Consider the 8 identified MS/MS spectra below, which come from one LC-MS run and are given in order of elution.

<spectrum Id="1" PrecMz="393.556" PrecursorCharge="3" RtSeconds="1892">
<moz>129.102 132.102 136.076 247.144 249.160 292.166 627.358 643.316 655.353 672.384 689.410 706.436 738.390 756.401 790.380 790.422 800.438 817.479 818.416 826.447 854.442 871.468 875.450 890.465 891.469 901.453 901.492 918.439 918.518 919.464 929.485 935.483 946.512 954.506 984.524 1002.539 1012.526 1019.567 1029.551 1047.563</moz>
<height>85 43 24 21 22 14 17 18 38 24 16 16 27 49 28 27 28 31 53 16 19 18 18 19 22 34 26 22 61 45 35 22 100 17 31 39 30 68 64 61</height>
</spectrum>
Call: KYIQRQETI [99%]
Explained intensity: 44% | Cleavages seen: 4 of 8 | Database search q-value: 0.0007 | Measured neutral mass: 1177.646 Da | Order not fixed by the main ion series: K1-Y2, I3-R5, Q6-E7
Ion assignments: 132.102 = y1+ +I | 292.166 = b2+ +KY | 689.410 = b5+ +IQR | 946.512 = b7+ +QE | 1047.563 = b8+ +T | 756.401 = y6-H2O+ | 672.384 = b5-NH3+ | 800.438 = b6-NH3+ | 929.485 = b7-NH3+ | 1029.551 = b8-H2O+ | 918.518 = a7+ | 1019.567 = a8+ | 136.076 = imm(Y)

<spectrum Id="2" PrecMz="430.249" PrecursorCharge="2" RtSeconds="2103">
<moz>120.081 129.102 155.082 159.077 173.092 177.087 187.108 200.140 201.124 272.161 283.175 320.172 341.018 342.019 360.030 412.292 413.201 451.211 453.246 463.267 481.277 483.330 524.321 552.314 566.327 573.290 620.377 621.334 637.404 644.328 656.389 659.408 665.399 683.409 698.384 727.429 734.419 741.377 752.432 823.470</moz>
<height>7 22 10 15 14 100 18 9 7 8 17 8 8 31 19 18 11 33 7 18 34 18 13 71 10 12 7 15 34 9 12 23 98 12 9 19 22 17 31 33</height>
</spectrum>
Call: EAAKVALSA [90%]
Explained intensity: 50% | Cleavages seen: 2 of 8 | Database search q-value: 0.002 | Measured neutral mass: 858.483 Da | Order not fixed by the main ion series: E1-A2, A3-L7, S8-A9
Ion assignments: 177.087 = y2+ +SA | 659.408 = y7+ | 683.409 = b7+ | 159.077 = y2-H2O+ | 272.161 = y3-H2O+ | 481.277 = b5-H2O+ | 552.314 = b6-H2O+ | 665.399 = b7-H2O+ | 752.432 = b8-H2O+ | 173.092 = a2+ | 200.140 = AK internal | 201.124 = LS internal | 412.292 = KVAL internal
Likely interfering peptide: RYMPPAHRNF, charge 3, m/z 430.22; its peaks: 320.172 = b2+ | 451.211 = b3+ | 573.290 = y4+ | 644.328 = y5+ | 741.377 = y6+

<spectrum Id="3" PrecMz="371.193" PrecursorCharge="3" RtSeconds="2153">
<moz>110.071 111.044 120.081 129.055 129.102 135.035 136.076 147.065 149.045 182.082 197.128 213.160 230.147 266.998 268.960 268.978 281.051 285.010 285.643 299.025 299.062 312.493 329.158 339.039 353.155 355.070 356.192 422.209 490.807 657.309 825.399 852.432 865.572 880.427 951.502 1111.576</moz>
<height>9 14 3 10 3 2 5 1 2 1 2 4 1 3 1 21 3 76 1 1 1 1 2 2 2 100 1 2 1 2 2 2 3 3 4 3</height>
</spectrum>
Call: HRFESVSHL [90%]
Explained intensity: 7% | Cleavages seen: 4 of 8 | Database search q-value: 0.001 | Measured neutral mass: 1110.557 Da | Order not fixed by the main ion series: H1-E4, H8-L9
Ion assignments: 356.192 = y3+ +SHL | 285.643 = b4++ | 657.309 = b5+ +S | 329.158 = b5++ | 422.209 = b7++ +VS | 825.399 = b7-H2O+ | 110.071 = imm(H) | 120.081 = imm(F)

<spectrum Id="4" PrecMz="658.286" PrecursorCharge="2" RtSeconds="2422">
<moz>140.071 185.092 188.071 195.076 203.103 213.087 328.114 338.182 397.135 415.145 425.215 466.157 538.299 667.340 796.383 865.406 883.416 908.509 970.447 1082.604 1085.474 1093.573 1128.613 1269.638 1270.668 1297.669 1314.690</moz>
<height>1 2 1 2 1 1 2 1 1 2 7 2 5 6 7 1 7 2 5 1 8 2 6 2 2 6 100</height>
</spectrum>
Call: ETDSSEEISRY [99%]
Explained intensity: 29% | Cleavages seen: 8 of 10 | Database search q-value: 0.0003 | Measured neutral mass: 1314.557 Da | Order not fixed by the main ion series: E1-T2, R10-Y11
Ion assignments: 338.182 = y2+ +RY | 425.215 = y3+ +S | 538.299 = y4+ +I | 667.340 = y5+ +E | 796.383 = y6+ +E | 883.416 = y7+ +S | 970.447 = y8+ +S | 1085.474 = y9+ +D | 865.406 = y7-H2O+ | 213.087 = b2-H2O+ | 328.114 = b3-H2O+ | 415.145 = b4-H2O+ | 203.103 = a2+

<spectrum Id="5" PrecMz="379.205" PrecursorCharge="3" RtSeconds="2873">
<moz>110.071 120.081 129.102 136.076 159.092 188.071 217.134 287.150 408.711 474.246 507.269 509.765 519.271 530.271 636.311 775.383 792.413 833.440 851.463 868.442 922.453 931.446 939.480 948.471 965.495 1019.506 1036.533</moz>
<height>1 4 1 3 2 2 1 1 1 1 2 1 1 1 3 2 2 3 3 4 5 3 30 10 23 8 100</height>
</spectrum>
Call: VPFREFRNA [99%]
Explained intensity: 73% | Cleavages seen: 5 of 8 | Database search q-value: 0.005 | Measured neutral mass: 1134.593 Da | Order not fixed by the main ion series: F6-A9
Ion assignments: 507.269 = y4+ | 636.311 = y5+ +E | 792.413 = y6+ +R | 939.480 = y7+ +F | 1036.533 = y8+ +P | 775.383 = y6-NH3+ | 922.453 = y7-NH3+ | 1019.506 = y8-NH3+ | 509.765 = y8-H2O++ | 530.271 = PFRE internal | 833.440 = PFREFR internal | 120.081 = imm(F)

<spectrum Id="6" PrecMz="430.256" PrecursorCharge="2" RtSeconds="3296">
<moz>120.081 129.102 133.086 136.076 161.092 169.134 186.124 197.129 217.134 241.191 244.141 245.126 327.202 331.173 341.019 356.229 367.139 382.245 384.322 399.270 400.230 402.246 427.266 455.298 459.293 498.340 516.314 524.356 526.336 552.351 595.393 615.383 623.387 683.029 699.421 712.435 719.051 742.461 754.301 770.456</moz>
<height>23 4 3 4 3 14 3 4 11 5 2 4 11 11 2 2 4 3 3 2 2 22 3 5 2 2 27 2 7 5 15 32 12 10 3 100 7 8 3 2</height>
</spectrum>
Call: FPVGKGLAA [99%]
Explained intensity: 64% | Cleavages seen: 6 of 8 | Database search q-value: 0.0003 | Measured neutral mass: 858.497 Da | Order not fixed by the main ion series: K5-L7
Ion assignments: 161.092 = y2+ +AA | 459.293 = y5+ +KGL | 516.314 = y6+ +G | 615.383 = y7+ +V | 712.435 = y8+ +P | 245.126 = b2+ +FP | 699.421 = b7+ | 770.456 = b8+ +A | 217.134 = a2+ | 742.461 = a8+ | 169.134 = PV-CO internal | 186.124 = GK internal | 197.129 = PV internal | 356.229 = GKGL internal | 382.245 = PVGK internal | 552.351 = PVGKGL internal | 120.081 = imm(F)

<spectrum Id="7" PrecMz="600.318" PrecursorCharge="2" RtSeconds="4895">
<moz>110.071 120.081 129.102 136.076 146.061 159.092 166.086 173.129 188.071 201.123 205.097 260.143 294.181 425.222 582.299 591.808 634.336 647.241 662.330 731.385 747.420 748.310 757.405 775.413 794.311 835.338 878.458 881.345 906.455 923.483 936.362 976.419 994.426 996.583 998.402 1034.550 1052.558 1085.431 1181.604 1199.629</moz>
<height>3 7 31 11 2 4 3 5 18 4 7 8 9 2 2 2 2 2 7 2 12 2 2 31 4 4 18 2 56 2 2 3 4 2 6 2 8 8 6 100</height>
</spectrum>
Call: RSMVSTIMKF [90%]
Explained intensity: 63% | Cleavages seen: 4 of 9 | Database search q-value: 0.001 | Measured neutral mass: 1198.621 Da | Order not fixed by the main ion series: R1-T6
Ion assignments: 166.086 = y1+ +F | 294.181 = y2+ +K | 425.222 = y3+ +M | 662.330 = b6+ | 775.413 = b7+ +I | 906.455 = b8+ +M | 1034.550 = b9+ +K | 757.405 = b7-H2O+ | 634.336 = a6+ | 747.420 = a7+ | 878.458 = a8+ | 591.808 = precursor-NH3++ | 1199.629 = precursor+ | 120.081 = imm(F)
Likely interfering peptide: ISYSGHDSFW, charge 2, m/z 599.76; its peaks: 201.123 = b2+ | 205.097 = y1+ | 748.310 = y6+ | 835.338 = y7+ | 994.426 = b9+ | 998.402 = y8+ | 1085.431 = y9+

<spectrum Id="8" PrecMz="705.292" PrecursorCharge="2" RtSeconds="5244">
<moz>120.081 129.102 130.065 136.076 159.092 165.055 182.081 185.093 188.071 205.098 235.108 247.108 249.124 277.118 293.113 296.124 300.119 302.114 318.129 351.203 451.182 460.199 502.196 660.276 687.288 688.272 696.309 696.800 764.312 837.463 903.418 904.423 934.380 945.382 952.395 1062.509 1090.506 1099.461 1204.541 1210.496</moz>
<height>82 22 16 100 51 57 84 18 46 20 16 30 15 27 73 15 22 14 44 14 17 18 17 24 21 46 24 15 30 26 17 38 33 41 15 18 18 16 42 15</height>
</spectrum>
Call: TTDFPSESSFEY [90%]
Explained intensity: 49% | Cleavages seen: 5 of 11 | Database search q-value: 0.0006 | Measured neutral mass: 1408.569 Da | Order not fixed by the main ion series: T1-D3, P5-S9
Ion assignments: 182.081 = y1+ +Y | 945.382 = y8+ | 318.129 = b3+ +TTD | 952.395 = b9+ | 1099.461 = b10+ +F | 293.113 = y2-H2O+ | 185.093 = b2-H2O+ | 300.119 = b3-H2O+ | 934.380 = b9-H2O+ | 1210.496 = b11-H2O+ | 235.108 = SF internal | 249.124 = FE-CO internal | 277.118 = FE internal | 451.182 = ESSF internal | 120.081 = imm(F) | 136.076 = imm(Y)

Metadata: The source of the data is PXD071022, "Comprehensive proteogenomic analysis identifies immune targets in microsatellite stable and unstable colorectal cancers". Organism: Homo sapiens. Sample conditions: material: primary tumor tissue (colon); clinical group: colorectal adenocarcinoma; extract: HLA class I peptides (W6/32 immunoprecipitation). Digestion protocol: none (no protease). Spectra from Orbitrap Ascend.